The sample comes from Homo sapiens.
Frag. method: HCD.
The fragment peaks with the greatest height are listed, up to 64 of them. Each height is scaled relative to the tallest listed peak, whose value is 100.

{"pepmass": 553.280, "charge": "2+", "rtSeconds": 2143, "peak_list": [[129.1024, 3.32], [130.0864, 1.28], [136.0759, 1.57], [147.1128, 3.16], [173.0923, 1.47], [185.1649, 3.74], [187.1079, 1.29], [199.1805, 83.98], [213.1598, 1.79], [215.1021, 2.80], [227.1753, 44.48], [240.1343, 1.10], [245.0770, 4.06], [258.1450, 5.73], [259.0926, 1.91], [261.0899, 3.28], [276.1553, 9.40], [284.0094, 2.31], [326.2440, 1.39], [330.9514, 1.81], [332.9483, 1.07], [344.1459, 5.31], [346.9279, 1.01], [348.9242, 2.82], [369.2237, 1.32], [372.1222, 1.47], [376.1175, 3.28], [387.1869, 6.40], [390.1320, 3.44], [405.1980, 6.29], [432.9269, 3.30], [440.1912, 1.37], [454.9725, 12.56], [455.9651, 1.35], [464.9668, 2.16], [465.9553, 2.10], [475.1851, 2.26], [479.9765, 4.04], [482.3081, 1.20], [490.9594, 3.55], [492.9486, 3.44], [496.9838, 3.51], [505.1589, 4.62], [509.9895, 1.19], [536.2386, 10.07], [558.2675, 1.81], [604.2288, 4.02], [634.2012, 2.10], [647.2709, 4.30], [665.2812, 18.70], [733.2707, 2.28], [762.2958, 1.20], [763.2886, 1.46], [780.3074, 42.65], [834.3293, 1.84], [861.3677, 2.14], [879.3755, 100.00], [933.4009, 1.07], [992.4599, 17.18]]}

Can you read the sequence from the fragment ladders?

For precursor m/z 553.280 and charge 2+: neutral mass 1104.545 Da.

Beginning at water plus a proton (19.018), read the y ions from the C-terminus:
y1 147.1128: +128.0950 = K
y2 276.1553: +129.0425 = E
y3 405.1980: +129.0427 = E
y4 536.2386: +131.0406 = M
y5 665.2812: +129.0426 = E
y6 780.3074: +115.0262 = D
y7 879.3755: +99.0681 = V
y8 992.4599: +113.0844 = L/I
MH+ exceeds the last y ion by 113.09, corresponding to L/I

Reading the b ions from the N-terminus, with a proton (1.007) as the start:
b2 227.1753: +226.1680 = tentatively L/I + L/I
b3 326.2440: +99.0687 = V

This spectrum was matched to LLVDEMEEK, which has a computed mass of 1104.537 Da. These steps cannot tell L from I.

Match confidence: good, 90%
Explained peaks: y(7) at 879.3755, a(2) at 199.1805, b(2) at 227.1753, y(6) at 780.3074, y(5) at 665.2812, y(8) at 992.4599, y(4) at 536.2386, y(2) at 276.1553, y(3)-18 at 387.1869, y(3) at 405.1980, y(2)-18 at 258.1450, internal VDE at 344.1459, internal DEME at 505.1589, y(5)-18 at 647.2709, internal DE at 245.0770, internal LV-28 at 185.1649, internal EME at 390.1320, y(1)-18 at 129.1024, internal EM at 261.0899, internal DEM at 376.1175, y(1) at 147.1128, internal VD at 215.1021, internal VDEM at 475.1851, y(7)-18 at 861.3677, internal EE at 259.0926, internal LV at 213.1598, internal EME-18 at 372.1222, y(6)-17 at 763.2886, b(3) at 326.2440, y(7)(2+) at 440.1912, internal VD-28 at 187.1079, y(1)-17 at 130.0864, y(6)-18 at 762.2958